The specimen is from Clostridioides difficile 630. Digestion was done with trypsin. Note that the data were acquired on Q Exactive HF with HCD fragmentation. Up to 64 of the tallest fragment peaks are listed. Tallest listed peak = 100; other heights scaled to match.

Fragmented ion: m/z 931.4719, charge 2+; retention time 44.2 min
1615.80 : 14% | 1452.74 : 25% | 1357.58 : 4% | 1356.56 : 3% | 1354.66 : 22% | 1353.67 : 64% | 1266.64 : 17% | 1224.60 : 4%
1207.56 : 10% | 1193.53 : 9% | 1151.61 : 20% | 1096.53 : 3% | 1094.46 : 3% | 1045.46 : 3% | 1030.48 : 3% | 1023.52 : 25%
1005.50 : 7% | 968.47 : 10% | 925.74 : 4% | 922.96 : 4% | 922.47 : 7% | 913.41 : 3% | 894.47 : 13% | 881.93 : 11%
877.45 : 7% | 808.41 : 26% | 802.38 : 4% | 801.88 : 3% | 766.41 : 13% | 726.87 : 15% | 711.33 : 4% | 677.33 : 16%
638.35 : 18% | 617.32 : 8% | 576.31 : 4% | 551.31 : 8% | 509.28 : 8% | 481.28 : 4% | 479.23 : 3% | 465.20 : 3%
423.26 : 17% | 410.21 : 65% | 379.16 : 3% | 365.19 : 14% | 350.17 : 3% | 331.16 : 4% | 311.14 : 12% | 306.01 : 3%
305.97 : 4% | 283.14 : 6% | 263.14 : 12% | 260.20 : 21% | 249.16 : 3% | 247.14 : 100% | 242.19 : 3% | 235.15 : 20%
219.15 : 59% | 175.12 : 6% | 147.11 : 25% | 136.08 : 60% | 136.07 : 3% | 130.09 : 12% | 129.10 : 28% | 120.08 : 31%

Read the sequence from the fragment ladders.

The precursor at m/z 931.4719 with charge 2+ has a neutral mass of 1860.929 Da.

Reading from the C-terminal end, the y series starts at water plus a proton (19.018):
y1 147.11: +128.09 = K
y2 260.20: +113.09 = L/I
y3 423.26: +163.06 = Y
y4 551.31: +128.05 = Q
y5 638.35: +87.04 = S
y6 766.41: +128.06 = Q
y7 894.47: +128.06 = Q
y8 1023.52: +129.05 = E
y9 1151.61: +128.09 = K
y10 1266.64: +115.03 = D
y11 1353.67: +87.03 = S
y12 1452.74: +99.07 = V
y13 1615.80: +163.06 = Y
Last y ion to whole peptide (MH+): 246.14 = a gap that fits F + V (order open)

From a start of one proton (1.007), the b ions read from the N-terminal end:
b2 247.14: +246.13 = a gap that fits F + V (order open)
b3 410.21: +163.07 = Y
b4 509.28: +99.07 = V
b6 711.33: +202.05 = a gap that fits D + S (order open)
b8 968.47: +257.14 = a gap that fits E + K, or R + T (order open)
b9 1096.53: +128.06 = Q
b10 1224.60: +128.07 = Q

From these steps alone: [gap 246.13]YVSDKEQQSQYLK. I and L are not distinguished.

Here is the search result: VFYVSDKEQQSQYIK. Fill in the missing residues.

Gap 246.13 -> VF (246.137)
The peptide's calculated mass is 1860.926 Da.

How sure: 99%
Fragment annotation: 120.08 [imm F], 129.10 [y1-H2O], 130.09 [y1-NH3], 136.08 [imm Y], 147.11 [y1], 219.15 [a2], 235.15 [internal YV-CO], 242.19 [y2-H2O], 247.14 [b2], 260.20 [y2], 263.14 [internal YV], 283.14 [internal FY-CO], 311.14 [internal FY], 331.16 [internal SDK], 350.17 [internal YVS], 410.21 [b3], 423.26 [y3], 465.20 [internal YVSD], 481.28 [a4], 509.28 [b4], 551.31 [y4], 576.31 [y9 2+], 638.35 [y5], 677.33 [y11 2+], 711.33 [b6], 726.87 [y12 2+], 766.41 [y6], 801.88 [b13 2+], 802.38 [b13 2+ 13C], 808.41 [y13 2+], 877.45 [y7-NH3], 881.93 [y14 2+], 894.47 [y7], 922.47 [precursor-H2O 2+], 922.96 [precursor-NH3 2+], 968.47 [b8], 1005.50 [y8-H2O], 1023.52 [y8], 1096.53 [b9], 1151.61 [y9], 1207.56 [b10-NH3], 1224.60 [b10], 1266.64 [y10], 1353.67 [y11], 1452.74 [y12], 1615.80 [y13]